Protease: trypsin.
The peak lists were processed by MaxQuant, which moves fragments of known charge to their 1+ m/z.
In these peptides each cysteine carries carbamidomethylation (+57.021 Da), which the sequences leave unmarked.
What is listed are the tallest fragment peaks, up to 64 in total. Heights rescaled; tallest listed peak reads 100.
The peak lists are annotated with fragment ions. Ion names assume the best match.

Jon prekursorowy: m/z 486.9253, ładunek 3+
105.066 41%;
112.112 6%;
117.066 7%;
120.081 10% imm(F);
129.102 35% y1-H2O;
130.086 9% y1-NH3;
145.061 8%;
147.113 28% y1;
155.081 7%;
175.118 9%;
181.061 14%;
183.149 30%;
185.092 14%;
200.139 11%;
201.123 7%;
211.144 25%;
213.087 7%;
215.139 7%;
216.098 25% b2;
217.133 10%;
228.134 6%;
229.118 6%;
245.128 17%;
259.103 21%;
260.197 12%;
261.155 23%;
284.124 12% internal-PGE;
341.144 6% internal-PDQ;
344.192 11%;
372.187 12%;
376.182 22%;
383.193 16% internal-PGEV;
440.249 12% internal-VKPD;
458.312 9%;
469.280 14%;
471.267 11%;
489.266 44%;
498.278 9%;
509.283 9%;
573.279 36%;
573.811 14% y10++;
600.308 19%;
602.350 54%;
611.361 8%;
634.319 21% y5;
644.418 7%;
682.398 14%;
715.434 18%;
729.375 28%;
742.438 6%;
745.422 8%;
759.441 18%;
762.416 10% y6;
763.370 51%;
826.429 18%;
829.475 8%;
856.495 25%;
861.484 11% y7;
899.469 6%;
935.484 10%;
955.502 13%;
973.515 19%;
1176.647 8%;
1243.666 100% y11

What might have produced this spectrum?
SQPGEVVKPDQFK
Confidence: 99%
Could also be: n/a

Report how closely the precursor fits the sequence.
Theory gives m/z 486.9244; the error is then +1.8 ppm.

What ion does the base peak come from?
m/z 1243.666 is due to y11, that is, the last 11 residues (PGEVVKPDQFK), charge 1+.

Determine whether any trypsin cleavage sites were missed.
Zero missed sites.

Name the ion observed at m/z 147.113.
The ion y1 gives the peak at m/z 147.113; it corresponds to the last residue (K), charge 1+.